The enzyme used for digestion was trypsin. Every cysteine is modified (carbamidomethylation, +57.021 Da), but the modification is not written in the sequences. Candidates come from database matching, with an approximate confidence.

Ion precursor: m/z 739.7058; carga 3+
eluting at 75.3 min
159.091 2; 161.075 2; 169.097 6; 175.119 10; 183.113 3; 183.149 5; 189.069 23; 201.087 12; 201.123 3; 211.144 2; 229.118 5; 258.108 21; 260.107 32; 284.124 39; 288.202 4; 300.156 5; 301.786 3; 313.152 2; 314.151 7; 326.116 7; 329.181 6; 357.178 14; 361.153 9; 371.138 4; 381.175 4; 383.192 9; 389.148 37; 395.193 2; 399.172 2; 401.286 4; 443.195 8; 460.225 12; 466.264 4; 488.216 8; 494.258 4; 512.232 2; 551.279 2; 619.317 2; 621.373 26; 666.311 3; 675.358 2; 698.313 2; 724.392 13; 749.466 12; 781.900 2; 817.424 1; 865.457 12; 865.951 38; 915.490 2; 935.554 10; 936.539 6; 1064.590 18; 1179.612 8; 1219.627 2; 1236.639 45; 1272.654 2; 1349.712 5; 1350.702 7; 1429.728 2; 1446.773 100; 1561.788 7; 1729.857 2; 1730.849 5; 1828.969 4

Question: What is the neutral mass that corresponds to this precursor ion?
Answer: From (m/z − 1.00728) × 3 we get 2216.096 Da.

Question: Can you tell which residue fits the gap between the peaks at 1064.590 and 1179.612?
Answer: A residue mass of 115.027, that of aspartate (D), matches the observed gap of 115.022.

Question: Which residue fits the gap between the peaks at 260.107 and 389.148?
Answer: The gap equals 129.041 and corresponds to glutamate (E), which has a residue mass of 129.043.

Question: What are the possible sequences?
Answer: {"MGAEVPADPLGDEWKGYILR": "confident, 99%"}

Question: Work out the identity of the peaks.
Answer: 159.09 is W immonium, 161.08 is a2, 169.10 is PA internal, 175.12 is y1, 183.15 is PL-CO internal, 189.07 is b2, 201.09 is AE internal, 201.12 is EV-CO internal, 211.14 is PL internal, 229.12 is EV internal, 258.11 is GAE internal, 260.11 is b3, 284.12 is PAD internal, 288.20 is y2, 300.16 is AEV internal, 357.18 is GAEV internal, 361.15 is a4, 371.14 is b4-H2O, 381.18 is PADP internal, 383.19 is VPAD internal, 389.15 is b4, 401.29 is y3, 460.23 is a5, 488.22 is b5, 494.26 is PADPL internal, 512.23 is PLGDE internal, 551.28 is PADPLG internal, 621.37 is y5, 675.36 is y11++, 698.31 is PLGDEW internal, 749.47 is y6, 865.46 is y15++, 935.55 is y7, 1064.59 is y8, 1179.61 is y9, 1219.63 is y10-NH3, 1236.64 is y10, 1349.71 is y11, 1429.73 is y12-NH3, 1446.77 is y12, 1561.79 is y13, 1828.97 is y16

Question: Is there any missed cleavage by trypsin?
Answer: The missed-cleavage count is 1, with no cut after K15.

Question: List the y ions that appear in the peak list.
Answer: y1, y2, y3, y5, y6, y7, y8, y9, y10, y11, y12, y13, y15 and y16.